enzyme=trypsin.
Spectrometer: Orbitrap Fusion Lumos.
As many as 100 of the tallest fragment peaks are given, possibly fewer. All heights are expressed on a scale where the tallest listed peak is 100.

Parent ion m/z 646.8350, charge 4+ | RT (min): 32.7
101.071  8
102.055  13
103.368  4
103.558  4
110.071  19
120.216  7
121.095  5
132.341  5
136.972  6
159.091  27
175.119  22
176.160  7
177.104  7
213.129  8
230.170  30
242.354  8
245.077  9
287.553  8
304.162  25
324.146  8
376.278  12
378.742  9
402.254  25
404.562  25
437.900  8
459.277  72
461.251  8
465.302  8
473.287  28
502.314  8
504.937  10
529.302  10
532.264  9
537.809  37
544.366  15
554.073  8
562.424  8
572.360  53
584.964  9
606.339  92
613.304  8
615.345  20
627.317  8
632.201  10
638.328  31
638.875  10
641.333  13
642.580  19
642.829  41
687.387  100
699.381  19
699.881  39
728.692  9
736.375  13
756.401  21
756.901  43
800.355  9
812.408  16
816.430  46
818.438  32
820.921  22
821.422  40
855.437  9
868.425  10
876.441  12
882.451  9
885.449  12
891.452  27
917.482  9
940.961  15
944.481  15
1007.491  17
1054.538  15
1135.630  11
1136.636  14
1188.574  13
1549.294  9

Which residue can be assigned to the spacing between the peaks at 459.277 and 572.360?
A gap of 113.083 fits leucine or isoleucine (L/I), residue mass 113.084.

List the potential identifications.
{"[TMT6plex]-TAGIDEQENWHEGK[TMT6plex]ENIR": "very high, 99%"}

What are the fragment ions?
101.071 immonium Q | 102.055 immonium E | 110.071 immonium H | 159.091 immonium W | 175.119 y1 | 230.170 tag ion | 245.077 int. DE | 324.146 int. WH | 402.254 b2 | 404.562 y8^3 | 459.277 b3 | 473.287 y6^2 | 532.264 y15^4 | 537.809 y7^2 | 544.366 a4 | 572.360 b4 | 606.339 y8^2 | 642.580 prec-NH3^4 | 642.829 prec-NH3^4 M+1 | 687.387 b5 | 699.381 y9^2 | 756.401 y10^2 | 812.408 y11-NH3^2 | 816.430 b6 | 820.921 y11^2 | 821.422 y11^2 M+1 | 876.441 y12-NH3^2 | 940.961 y13-NH3^2 | 944.481 b7